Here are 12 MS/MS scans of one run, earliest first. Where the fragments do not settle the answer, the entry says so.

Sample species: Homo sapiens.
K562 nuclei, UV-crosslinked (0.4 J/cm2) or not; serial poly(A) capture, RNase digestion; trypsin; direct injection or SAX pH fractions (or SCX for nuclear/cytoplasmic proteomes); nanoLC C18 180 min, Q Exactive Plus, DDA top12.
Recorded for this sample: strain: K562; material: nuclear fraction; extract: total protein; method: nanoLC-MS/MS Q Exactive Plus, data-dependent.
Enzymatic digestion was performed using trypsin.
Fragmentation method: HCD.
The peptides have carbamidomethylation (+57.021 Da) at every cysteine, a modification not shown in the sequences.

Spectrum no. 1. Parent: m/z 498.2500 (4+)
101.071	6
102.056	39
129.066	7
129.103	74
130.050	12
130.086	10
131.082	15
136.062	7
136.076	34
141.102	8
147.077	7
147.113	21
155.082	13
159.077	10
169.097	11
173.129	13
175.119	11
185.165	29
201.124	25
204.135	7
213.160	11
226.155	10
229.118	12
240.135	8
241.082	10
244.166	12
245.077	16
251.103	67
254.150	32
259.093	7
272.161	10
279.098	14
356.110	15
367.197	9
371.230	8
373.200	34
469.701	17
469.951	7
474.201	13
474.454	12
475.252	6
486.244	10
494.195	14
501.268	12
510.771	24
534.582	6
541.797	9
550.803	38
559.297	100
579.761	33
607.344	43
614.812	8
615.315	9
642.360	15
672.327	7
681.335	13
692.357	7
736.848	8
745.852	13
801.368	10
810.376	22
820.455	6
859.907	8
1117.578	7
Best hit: ASLVEEDEPAEKENSSKK
Confidence: 90%
Error: +8.6 ppm
Identified fragments: y1 +K at 147.113 | y6 at 692.357 | y7 +K at 820.455 | y8 2+ +E at 475.252 | y9 2+ +A at 510.771 | y10 +P at 1117.578 | y10 2+ at 559.297 | y10 3+ at 373.200 | y12 2+ +DE at 681.335 | y13 2+ +E at 745.852 | y14 2+ +E at 810.376 | y15 2+ +V at 859.907 | b2 +AS at 159.077 | b3 +L at 272.161 | b4 +V at 371.230 | y1-H2O at 129.103 | y1-NH3 at 130.086 | y11-H2O 2+ at 614.812 | y12-H2O 2+ at 672.327 | y13-H2O 2+ at 736.848 | y14-H2O 2+ at 801.368 | b3-H2O at 254.150 | a2 at 131.082 | a3 at 244.166 | E immonium at 102.056 | y11-H2O 2+ 13C at 615.315

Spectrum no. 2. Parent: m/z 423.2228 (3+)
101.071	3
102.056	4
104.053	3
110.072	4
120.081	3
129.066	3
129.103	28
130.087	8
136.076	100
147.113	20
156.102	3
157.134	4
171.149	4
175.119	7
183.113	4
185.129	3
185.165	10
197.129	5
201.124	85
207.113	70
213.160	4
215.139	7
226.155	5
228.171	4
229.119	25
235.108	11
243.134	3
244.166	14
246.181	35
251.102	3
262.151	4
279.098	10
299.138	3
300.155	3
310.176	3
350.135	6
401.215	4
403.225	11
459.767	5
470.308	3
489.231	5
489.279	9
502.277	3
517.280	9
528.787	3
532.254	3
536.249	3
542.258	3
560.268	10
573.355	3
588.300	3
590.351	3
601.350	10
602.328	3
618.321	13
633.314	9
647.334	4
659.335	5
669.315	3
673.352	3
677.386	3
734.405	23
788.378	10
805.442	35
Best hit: AYDIAGSTKDVK
Confidence: 99%
Error: +0.8 ppm
Identified fragments: y1 +K at 147.113 | y2 +V at 246.181 | y5 +TKD at 590.351 | y6 +S at 677.386 | y7 +G at 734.405 | y8 +A at 805.442 | y8 2+ at 403.225 | y9 2+ +I at 459.767 | y10 2+ +D at 517.280 | b2 +AY at 235.108 | b3 +D at 350.135 | y1-H2O at 129.103 | y1-NH3 at 130.087 | y2-H2O at 228.171 | a2 at 207.113 | internal AG-CO at 101.071 | internal AG at 129.066 | internal IA-CO at 157.134 | internal IA at 185.129 | internal DI-CO at 201.124 | internal DI at 229.119 | internal YD-CO at 251.102 | internal YD at 279.098 | internal DIA at 300.155 | Y immonium at 136.076

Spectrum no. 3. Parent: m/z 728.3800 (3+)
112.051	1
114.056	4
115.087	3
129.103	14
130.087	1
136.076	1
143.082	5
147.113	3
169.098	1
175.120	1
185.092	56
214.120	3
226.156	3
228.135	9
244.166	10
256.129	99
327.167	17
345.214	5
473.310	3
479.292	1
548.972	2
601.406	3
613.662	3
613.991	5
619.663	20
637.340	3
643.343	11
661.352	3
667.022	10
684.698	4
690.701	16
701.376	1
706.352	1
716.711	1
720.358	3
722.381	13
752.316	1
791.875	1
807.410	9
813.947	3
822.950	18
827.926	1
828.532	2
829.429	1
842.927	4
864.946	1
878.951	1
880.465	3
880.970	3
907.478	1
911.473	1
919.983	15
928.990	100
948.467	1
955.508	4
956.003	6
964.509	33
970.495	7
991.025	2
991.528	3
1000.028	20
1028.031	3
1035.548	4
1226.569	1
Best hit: [Acetyl]-AAAAPDSRVSEEENLKKTPK
Confidence: 99%
Error: -2.2 ppm
Identified fragments: y1 +K at 147.113 | y2 +P at 244.166 | y3 +T at 345.214 | y4 +K at 473.310 | y5 +K at 601.406 | y7 +NL at 828.532 | y8 2+ +E at 479.292 | y14 2+ at 822.950 | y15 2+ +D at 880.465 | y16 2+ +P at 928.990 | y17 2+ +A at 964.509 | y18 2+ +A at 1000.028 | y18 3+ at 667.022 | y19 2+ +A at 1035.548 | y19 3+ at 690.701 | b1 +[Acetyl]-A at 114.056 | b2 +A at 185.092 | b3 +A at 256.129 | b4 +A at 327.167 | b12 at 1226.569 | b15 2+ +ENL at 791.875 | b18 2+ +KKT at 970.495 | y1-H2O at 129.103 | y1-NH3 at 130.087 | y2-H2O at 226.156 | y11-NH3 2+ at 643.343 | y14-H2O 2+ at 813.947 | y17-H2O 2+ at 955.508 | y17-NH3 2+ at 956.003 | y18-H2O 2+ at 991.025 | a3 at 228.135 | parent-H2O 3+ at 722.381 | internal AA-CO at 115.087 | internal AA at 143.082 | internal AP at 169.098 | internal AAA at 214.120 | y15 2+ 13C at 880.970 | y18-H2O 2+ 13C at 991.528

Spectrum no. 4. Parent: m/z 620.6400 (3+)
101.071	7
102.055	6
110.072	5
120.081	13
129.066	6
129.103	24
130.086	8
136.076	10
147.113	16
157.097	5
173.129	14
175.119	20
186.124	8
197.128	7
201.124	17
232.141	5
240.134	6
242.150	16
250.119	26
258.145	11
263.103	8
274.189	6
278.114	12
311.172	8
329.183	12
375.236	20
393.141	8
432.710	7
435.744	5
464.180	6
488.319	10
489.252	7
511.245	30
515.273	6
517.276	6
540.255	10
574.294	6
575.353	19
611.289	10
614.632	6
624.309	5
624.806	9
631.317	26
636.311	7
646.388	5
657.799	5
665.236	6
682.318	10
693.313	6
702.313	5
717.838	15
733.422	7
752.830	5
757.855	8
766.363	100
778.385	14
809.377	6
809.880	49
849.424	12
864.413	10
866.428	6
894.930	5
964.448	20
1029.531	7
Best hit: AGLSPAN[Deamidated]CQSDRVNLEK
Confidence: 80%
Alternatives: something else [20%]
Identified fragments: y1 +K at 147.113 | y10 2+ at 624.806 | y11 2+ +N[Deamidated] at 682.318 | y12 2+ +A at 717.838 | y13 2+ +P at 766.363 | y14 2+ +S at 809.880 | y14 3+ at 540.255 | y15 2+ +L at 866.428 | y16 2+ +G at 894.930 | b2 +AG at 129.066 | b3 +L at 242.150 | b4 +S at 329.183 | y1-H2O at 129.103 | y1-NH3 at 130.086 | y2-H2O at 258.145 | y13-NH3 2+ at 757.855 | b4-H2O at 311.172 | a2 at 101.071 | parent-H2O 3+ at 614.632 | E immonium at 102.055

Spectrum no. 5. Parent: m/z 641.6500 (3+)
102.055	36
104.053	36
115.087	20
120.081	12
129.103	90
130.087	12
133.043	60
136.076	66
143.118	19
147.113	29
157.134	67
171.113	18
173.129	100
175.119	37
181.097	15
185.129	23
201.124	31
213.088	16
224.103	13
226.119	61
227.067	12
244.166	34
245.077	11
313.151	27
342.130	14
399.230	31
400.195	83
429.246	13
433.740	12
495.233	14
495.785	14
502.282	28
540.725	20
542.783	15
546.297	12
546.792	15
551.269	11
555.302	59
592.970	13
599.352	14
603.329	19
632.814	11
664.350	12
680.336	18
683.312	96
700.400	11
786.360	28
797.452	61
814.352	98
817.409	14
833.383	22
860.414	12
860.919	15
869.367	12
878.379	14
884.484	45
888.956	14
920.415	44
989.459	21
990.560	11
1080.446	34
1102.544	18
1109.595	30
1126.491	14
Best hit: RAGDPGEMPQSPTGLGQPK
Confidence: 99%
Error: -1.8 ppm
Identified fragments: y1 +K at 147.113 | y2 +P at 244.166 | y4 +GQ at 429.246 | y6 +GL at 599.352 | y7 +T at 700.400 | y8 +P at 797.452 | y8 2+ at 399.230 | y9 +S at 884.484 | y11 +PQ at 1109.595 | y11 2+ at 555.302 | b4 at 400.195 | b7 +PGE at 683.312 | b8 +M at 814.352 | b11 +PQS at 1126.491 | y1-H2O at 129.103 | y1-NH3 at 130.087 | y9-H2O 2+ at 433.740 | y11-H2O 2+ at 546.297 | y11-NH3 2+ at 546.792 | a8 at 786.360 | internal PQS at 313.151 | E immonium at 102.055 | M immonium at 104.053

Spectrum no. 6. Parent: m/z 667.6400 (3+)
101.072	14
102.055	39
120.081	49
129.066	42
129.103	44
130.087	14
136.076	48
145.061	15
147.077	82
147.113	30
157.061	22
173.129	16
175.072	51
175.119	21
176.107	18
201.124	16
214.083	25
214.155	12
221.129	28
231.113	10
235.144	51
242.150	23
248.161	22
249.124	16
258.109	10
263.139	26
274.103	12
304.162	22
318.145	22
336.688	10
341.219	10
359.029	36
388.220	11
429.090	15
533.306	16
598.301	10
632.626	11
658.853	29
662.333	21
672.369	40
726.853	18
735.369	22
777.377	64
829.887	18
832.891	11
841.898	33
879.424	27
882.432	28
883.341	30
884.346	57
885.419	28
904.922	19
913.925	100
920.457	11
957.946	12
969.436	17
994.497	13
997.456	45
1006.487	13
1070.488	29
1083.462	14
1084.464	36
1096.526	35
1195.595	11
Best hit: SSGSETEQVVDFSDRETK
Confidence: 99%
Error: +0.6 ppm
Identified fragments: y1 +K at 147.113 | y2 +T at 248.161 | y4 +RE at 533.306 | y6 +SD at 735.369 | y7 +F at 882.432 | y8 +D at 997.456 | y9 +V at 1096.526 | y10 +V at 1195.595 | y10 2+ at 598.301 | y11 2+ +Q at 662.333 | y12 2+ +E at 726.853 | y13 2+ +T at 777.377 | y14 2+ +E at 841.898 | y15 2+ +S at 885.419 | y16 2+ +G at 913.925 | b2 +SS at 175.072 | y1-H2O at 129.103 | y1-NH3 at 130.087 | y14-H2O 2+ at 832.891 | y16-H2O 2+ at 904.922 | b2-H2O at 157.061 | b3-H2O at 214.083 | a2 at 147.077 | internal SG at 145.061 | internal EQ at 258.109 | internal GSE at 274.103 | Q immonium at 101.072 | E immonium at 102.055 | F immonium at 120.081

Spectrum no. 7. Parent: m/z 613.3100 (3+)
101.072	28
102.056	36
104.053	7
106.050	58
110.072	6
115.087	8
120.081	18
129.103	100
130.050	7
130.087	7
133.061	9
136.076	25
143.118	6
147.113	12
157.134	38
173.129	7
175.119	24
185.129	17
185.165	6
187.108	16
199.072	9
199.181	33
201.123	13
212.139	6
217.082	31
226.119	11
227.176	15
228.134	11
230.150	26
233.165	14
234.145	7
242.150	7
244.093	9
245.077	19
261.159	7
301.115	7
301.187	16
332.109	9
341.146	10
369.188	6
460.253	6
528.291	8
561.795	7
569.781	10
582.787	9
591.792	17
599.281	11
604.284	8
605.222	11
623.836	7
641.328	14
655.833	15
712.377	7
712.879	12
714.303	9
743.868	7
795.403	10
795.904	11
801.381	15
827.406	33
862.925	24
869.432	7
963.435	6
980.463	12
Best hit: LADDLSTLQEKM[Oxidation]AATSK
Confidence: 90%
Error: -3.1 ppm
Identified fragments: y1 +K at 147.113 | y2 +S at 234.145 | y10 2+ at 561.795 | y12 2+ +ST at 655.833 | y13 2+ +L at 712.377 | y15 2+ +DD at 827.406 | y16 2+ +A at 862.925 | b2 +LA at 185.129 | y1-H2O at 129.103 | y1-NH3 at 130.087 | y12-CH4SO 2+ at 623.836 | y15-CH4SO 2+ at 795.403 | a2 at 157.134 | Q immonium at 101.072 | E immonium at 102.056 | M immonium at 104.053 | y13 2+ 13C at 712.879 | y15-CH4SO 2+ 13C at 795.904

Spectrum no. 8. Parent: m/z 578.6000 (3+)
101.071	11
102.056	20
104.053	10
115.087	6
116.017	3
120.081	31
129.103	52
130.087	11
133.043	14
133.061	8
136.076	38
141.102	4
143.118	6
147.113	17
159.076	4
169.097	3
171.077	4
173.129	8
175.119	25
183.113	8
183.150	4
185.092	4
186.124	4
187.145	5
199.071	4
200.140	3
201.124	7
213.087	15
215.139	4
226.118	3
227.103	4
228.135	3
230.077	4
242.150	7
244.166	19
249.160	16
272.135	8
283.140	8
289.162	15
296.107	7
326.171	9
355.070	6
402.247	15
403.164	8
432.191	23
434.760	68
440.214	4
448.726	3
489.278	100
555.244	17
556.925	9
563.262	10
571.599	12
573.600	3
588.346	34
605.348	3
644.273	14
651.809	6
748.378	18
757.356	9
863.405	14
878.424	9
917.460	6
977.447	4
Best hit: GKDMPDLNDCVSINR
Confidence: 90%
Error: -5.2 ppm
Identified fragments: y1 +R at 175.119 | y2 +N at 289.162 | y3 +I at 402.247 | y4 +S at 489.278 | y5 +V at 588.346 | y6 +C at 748.378 | y7 +D at 863.405 | y8 +N at 977.447 | y11 2+ +PDL at 651.809 | b2 +GK at 186.124 | b4 +DM at 432.191 | b6 +PD at 644.273 | b7 +L at 757.356 | y2-NH3 at 272.135 | b2-NH3 at 169.097 | b3-H2O at 283.140 | internal PDL at 326.171 | internal PDLN at 440.214 | internal PDLND at 555.244 | M immonium at 104.053 | C(cam) immonium at 133.043

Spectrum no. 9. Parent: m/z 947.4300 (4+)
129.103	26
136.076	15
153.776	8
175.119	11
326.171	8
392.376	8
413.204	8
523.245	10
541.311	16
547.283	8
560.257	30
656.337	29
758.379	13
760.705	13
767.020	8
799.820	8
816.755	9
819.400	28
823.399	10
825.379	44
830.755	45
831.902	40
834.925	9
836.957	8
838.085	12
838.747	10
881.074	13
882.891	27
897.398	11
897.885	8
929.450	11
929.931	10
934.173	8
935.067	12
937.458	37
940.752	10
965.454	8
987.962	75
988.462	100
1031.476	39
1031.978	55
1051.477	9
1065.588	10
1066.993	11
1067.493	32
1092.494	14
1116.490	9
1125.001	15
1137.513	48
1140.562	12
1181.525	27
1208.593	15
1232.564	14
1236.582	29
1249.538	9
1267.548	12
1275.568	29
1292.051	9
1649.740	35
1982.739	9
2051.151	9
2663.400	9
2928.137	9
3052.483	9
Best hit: RGDVIDYSSSGVSTNDASPLDPITEEDEKSDQSGSK isolated at M+1
Confidence: 70%
Alternatives: RGDVIDYSSSGVSTN[Deamidated]DASPLDPITEEDEKSDQSGSK [15%]
Identified fragments for the leading candidate: y9 at 965.454 | y15 at 1649.740 | y15 2+ at 825.379 | y16 2+ +D at 882.891 | y18 2+ +PL at 987.962 | y19 2+ +S at 1031.476 | y20 2+ +A at 1066.993 | y22 2+ +ND at 1181.525 | y24 2+ +ST at 1275.568 | b5 at 541.311 | b6 +D at 656.337 | b7 +Y at 819.400 | b11 at 1137.513 | b12 +V at 1236.582 | y1-H2O at 129.103 | b11-H2O 2+ at 560.257 | b18-H2O 2+ at 897.398 | b18-NH3 2+ at 897.885 | a12 at 1208.593 | internal PLD at 326.171 | internal SPLD at 413.204 | Y immonium at 136.076 | y18 2+ 13C at 988.462 | y19 2+ 13C at 1031.978 | y20 2+ 13C at 1067.493

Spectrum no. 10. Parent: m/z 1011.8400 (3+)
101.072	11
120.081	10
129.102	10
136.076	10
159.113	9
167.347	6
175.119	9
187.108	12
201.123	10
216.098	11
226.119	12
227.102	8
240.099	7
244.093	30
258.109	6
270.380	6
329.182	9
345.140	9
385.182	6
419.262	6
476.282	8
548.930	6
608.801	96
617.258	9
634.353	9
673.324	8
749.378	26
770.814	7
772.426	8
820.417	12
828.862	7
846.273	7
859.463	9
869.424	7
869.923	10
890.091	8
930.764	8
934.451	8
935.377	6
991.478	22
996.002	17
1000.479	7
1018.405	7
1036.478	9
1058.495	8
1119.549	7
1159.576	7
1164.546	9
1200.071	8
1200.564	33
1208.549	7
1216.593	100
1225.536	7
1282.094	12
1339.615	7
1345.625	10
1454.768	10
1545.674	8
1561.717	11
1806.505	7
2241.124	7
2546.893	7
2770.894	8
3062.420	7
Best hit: LSVFQQGVDQGLSLSQEPQGNADASSLTR isolated at M+1
Confidence: 85%
Alternatives: something else [15%]
Identified fragments: y1 +R at 175.119 | y4 +SLT at 476.282 | y6 +AS at 634.353 | y7 +D at 749.378 | y8 +A at 820.417 | y9 +N at 934.451 | y10 +G at 991.478 | y11 +Q at 1119.549 | y12 +P at 1216.593 | y12 2+ at 608.801 | y13 +E at 1345.625 | y13 2+ at 673.324 | b2 +LS at 201.123 | b8 at 859.463 | b11 +DQG at 1159.576 | b14-H2O at 1454.768 | internal SV-CO at 159.113 | internal SV at 187.108 | internal SQ at 216.098 | internal PQ at 226.119 | internal EP at 227.102 | internal QE-H2O at 240.099 | internal DQ at 244.093 | internal QE at 258.109 | internal LSQ at 329.182 | internal SQE at 345.140 | Q immonium at 101.072 | F immonium at 120.081

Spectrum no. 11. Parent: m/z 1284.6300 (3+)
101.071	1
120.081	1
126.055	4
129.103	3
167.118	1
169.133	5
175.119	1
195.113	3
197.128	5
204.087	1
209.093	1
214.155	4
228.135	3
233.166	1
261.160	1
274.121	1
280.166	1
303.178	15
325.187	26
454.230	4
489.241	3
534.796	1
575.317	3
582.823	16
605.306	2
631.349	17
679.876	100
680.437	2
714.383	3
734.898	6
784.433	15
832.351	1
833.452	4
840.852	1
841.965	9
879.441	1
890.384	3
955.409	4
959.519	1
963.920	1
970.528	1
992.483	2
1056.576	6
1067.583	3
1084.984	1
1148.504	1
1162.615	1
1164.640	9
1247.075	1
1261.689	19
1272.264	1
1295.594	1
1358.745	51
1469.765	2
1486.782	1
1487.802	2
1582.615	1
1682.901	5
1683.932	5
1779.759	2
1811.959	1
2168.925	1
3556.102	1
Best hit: SNKFQNSSVEDDDDVVFIEPVQPPPPSVPVVADQR isolated at M+1
Confidence: 90%
Identified fragments: y1 +R at 175.119 | y2 +Q at 303.178 | y4 +AD at 489.241 | y7 +PVV at 784.433 | y9 +SV at 970.528 | y10 +P at 1067.583 | y11 +P at 1164.640 | y11 2+ at 582.823 | y12 +P at 1261.689 | y12 2+ at 631.349 | y13 +P at 1358.745 | y13 2+ at 679.876 | y14 +Q at 1486.782 | y16 +PV at 1682.901 | y16 2+ at 841.965 | y17 +E at 1811.959 | b5 at 605.306 | b9 at 992.483 | b15 2+ at 840.852 | b16 +V at 1779.759 | b16 2+ at 890.384 | b17 2+ +F at 963.920 | b19 2+ +IE at 1084.984 | b22 2+ +PVQ at 1247.075 | b23 2+ +P at 1295.594 | y14-NH3 at 1469.765 | y14-H2O 2+ at 734.898 | y16-NH3 2+ at 833.452 | b15-NH3 2+ at 832.351 | b17-NH3 2+ at 955.409 | internal PP-CO at 167.118 | internal PV-CO at 169.133 | internal PP at 195.113 | internal PV at 197.128 | internal VQ at 228.135 | internal FI-CO at 233.166 | internal FI at 261.160 | internal PVQ at 325.187 | internal EPVQ at 454.230 | internal PPPPSV at 575.317 | Q immonium at 101.071 | F immonium at 120.081

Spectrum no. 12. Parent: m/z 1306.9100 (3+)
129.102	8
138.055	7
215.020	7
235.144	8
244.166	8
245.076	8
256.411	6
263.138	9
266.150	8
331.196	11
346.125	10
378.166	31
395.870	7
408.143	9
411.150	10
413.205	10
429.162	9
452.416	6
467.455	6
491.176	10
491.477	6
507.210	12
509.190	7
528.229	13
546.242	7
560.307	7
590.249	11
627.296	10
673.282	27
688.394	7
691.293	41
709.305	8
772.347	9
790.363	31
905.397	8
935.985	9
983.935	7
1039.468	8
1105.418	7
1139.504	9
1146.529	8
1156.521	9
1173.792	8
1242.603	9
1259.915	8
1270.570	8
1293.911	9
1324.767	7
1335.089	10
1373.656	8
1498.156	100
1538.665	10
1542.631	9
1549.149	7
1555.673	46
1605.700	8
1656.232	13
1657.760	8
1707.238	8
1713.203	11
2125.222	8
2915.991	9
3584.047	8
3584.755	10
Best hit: VYDETTVDPNDEEVAYDEATDEFASYFNKQTSPK isolated at M+1
Confidence: 90%
Identified fragments: y2 +PK at 244.166 | y3 +S at 331.196 | y5 +QT at 560.307 | y6 +K at 688.394 | y18 2+ at 1039.468 | y20 2+ +AY at 1156.521 | y22 2+ +EV at 1270.570 | y23 2+ +E at 1335.089 | y26 2+ +PND at 1498.156 | y27 2+ +D at 1555.673 | b2 +VY at 263.138 | b3 +D at 378.166 | b4 +E at 507.210 | b6 +TT at 709.305 | y1-H2O at 129.102 | b5-H2O at 590.249 | b6-H2O at 691.293 | b7-H2O at 790.363 | b8-H2O at 905.397 | a2 at 235.144 | internal DE at 245.076 | internal DET at 346.125 | internal YDE at 408.143 | internal TVDP at 413.205 | internal YDET at 509.190